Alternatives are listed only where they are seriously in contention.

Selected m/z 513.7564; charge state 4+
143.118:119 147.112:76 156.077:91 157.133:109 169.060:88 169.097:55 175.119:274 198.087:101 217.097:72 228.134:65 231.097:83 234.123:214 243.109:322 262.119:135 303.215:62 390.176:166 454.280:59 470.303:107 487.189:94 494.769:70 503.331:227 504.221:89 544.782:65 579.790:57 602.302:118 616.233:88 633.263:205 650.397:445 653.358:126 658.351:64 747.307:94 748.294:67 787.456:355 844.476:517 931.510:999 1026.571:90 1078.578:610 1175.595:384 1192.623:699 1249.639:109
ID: (+57.02)-ANFNENINFSGHFSLKR
Probability: 75%
Competing matches: something else (prob. 25%)
Peak identities: y1 at 175.12; y2 at 303.22; y4 at 503.33; y5 at 650.40; y6 at 787.46; y7 at 844.48; y8 at 931.51; y9 at 1078.58; y10 at 1192.62; y11^2 at 653.36; b2 at 243.11; b3 at 390.18; b4 at 504.22; b5 at 633.26; b6 at 747.31; y10-17 at 1175.60; b4-17 at 487.19; b5-17 at 616.23; internal NI at 228.13; internal NF-28 at 234.12; internal NF at 262.12

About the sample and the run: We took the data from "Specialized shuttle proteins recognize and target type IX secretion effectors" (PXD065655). organism=Flavobacterium johnsoniae. Experimental condition: strain: CJ1827 (streptomycin-resistant derivative of ATCC 17061); material: cell lysate; medium: Casitone Yeast Extract (CYE); extract: anti-GFP co-immunoprecipitation after DSSO cross-linking. Enzymatic digestion was performed using trypsin. Instrument of acquisition: Q Exactive Plus. Charge deconvolution was applied to those fragments whose charge was readable.